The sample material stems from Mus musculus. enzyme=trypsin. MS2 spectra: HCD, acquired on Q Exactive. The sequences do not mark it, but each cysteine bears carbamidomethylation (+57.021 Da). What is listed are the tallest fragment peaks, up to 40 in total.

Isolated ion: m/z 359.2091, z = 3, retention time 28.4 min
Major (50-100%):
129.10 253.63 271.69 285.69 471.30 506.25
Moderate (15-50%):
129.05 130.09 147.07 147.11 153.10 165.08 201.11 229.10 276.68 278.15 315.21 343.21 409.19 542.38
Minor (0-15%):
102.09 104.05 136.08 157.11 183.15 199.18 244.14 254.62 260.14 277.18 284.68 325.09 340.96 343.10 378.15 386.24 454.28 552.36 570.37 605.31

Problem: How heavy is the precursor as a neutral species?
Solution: M = (m/z − 1.00728) × 3 = 1074.605 Da.

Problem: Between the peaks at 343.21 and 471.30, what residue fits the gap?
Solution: Gap of 128.09 observed, consistent with residue mass 128.09 for lysine (K).

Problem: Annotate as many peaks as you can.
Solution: 147.11 (y1) | 278.15 (y2) | 409.19 (y3) | 506.25 (y4) | 253.63 (y4^2+) | 605.31 (y5) | 244.14 (b2) | 343.21 (b3) | 471.30 (b4) | 570.37 (b5) | 285.69 (b5^2+) | 129.10 (y1-18) | 130.09 (y1-17) | 260.14 (y2-18) | 454.28 (b4-17) | 552.36 (b5-18) | 276.68 (b5-18^2+) | 315.21 (a3) | 542.38 (a5) | 201.11 (int(PM-28)) | 229.10 (int(PM)) | 104.05 (M immonium)

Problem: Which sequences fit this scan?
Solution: RSVKVPMMK (secure)

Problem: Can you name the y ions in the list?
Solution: y1, y2, y3, y4 and y5.

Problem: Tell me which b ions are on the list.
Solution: b2, b3, b4 and b5.

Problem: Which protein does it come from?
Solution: Serine protease inhibitor A3C (Serpina3c, P29621), residues 235 to 243; the same sequence is also encoded elsewhere (other genes: 4).

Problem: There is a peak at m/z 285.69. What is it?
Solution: The signal at m/z 285.69 corresponds to b5^2+, namely the first 5 residues (RSVKV), charge 2+.